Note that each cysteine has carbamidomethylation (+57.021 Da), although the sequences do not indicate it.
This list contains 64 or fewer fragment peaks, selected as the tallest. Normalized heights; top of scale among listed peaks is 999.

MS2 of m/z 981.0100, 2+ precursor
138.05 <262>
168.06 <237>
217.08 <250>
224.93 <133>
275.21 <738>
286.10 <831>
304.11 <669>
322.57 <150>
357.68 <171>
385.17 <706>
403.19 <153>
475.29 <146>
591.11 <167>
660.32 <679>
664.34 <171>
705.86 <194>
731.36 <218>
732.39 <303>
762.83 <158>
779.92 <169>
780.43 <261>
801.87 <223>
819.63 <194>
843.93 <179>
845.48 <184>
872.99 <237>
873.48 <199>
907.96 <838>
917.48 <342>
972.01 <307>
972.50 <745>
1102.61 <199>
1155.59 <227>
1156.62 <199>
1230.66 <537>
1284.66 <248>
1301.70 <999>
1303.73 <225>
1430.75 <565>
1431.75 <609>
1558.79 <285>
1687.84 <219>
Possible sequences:
1. SESVKEAQEKLEQAEKK - almost certain, 99%
Modified residues: none | Chemical formula: C82H141N23O32 | Calculated monoisotopic mass: 1960.0113 Da | Intensity explained: 72% | Source protein: Tropomyosin beta chain (TPM2, P07951) | Position in protein: 61-77 | Organism: Homo sapiens | Measured neutral mass: 1960.005 Da
Marked peaks: 217.08 b2, 275.21 y2, 286.10 b3-H2O, 304.11 b3, 385.17 b4-H2O, 403.19 b4, 475.29 y4, 660.32 b6, 731.36 b7, 732.39 y6, 779.92 y13^2, 843.93 b15^2, 845.48 y7, 872.99 y15^2, 907.96 b16^2, 972.01 prec-H2O^2, 972.50 prec-NH3^2, 1102.61 y9, 1230.66 y10, 1284.66 y11-NH3, 1301.70 y11, 1430.75 y12, 1431.75 y12 isotope

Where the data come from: Taxonomy: Homo sapiens. Extracellular matrix remodelling in varicose saphenous veins was compared with normal saphenous veins using proteomics. ECM proteins were sequentially extracted with NaCl and guanidine hydrochloride from tissue of six patients per group. Recorded for this sample: material: saphenous vein tissue; clinical group: normal saphenous vein; extract: 4 M guanidine hydrochloride extract. Dissociation method: HCD.